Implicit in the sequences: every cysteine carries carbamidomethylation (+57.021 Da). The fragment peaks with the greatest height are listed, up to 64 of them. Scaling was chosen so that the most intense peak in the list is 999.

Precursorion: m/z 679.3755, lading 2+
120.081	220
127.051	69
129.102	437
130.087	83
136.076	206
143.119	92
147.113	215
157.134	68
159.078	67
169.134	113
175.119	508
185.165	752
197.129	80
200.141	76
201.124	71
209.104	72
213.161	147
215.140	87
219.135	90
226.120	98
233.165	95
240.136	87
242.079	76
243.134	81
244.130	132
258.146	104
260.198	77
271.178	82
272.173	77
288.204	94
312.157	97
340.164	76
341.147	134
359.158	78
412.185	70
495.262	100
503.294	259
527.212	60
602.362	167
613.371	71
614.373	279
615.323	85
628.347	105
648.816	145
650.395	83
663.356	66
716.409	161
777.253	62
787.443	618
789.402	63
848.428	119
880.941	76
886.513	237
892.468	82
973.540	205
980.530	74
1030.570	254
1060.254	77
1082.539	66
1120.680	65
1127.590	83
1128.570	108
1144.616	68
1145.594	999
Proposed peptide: VIN[Deamidated]GSVANVGGTLR
Confidence: very strong, 99%
PTMs: deamidation on N3 | Elemental formula: C57H100N18O20 | Calculated mass: 1356.7361 Da | Explained intensity: 55% | Residues whose order the peaks leave open: V1-I2, G10-T12
Identified fragments: 1145.59: y12; 185.17: a2; 787.44: y8; 175.12: y1; 503.29: y5; 1030.57: y11; 886.51: y9; 973.54: y10; 602.36: y6; 716.41: y7; 213.16: b2; 244.13: GSV internal; 1128.57: y12-NH3; 258.15: SVA internal; 226.12: GSV-H2O internal; 288.20: y2; 215.14: TL internal; 240.14: SVA-H2O internal; 1127.59: y12-H2O; 271.18: y2-NH3; 197.13: TL-H2O internal; 359.16: N[Deamidated]GSV internal; 159.08: GT internal

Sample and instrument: The sample comes from Homo sapiens. Sample conditions: clinical group: histologically normal; time: fetal; material: liver; extract: basic reversed-phase peptide fractionation; method: basic reversed-phase fractionation, LTQ Orbitrap Elite; fraction: 22. Fragmentation by HCD.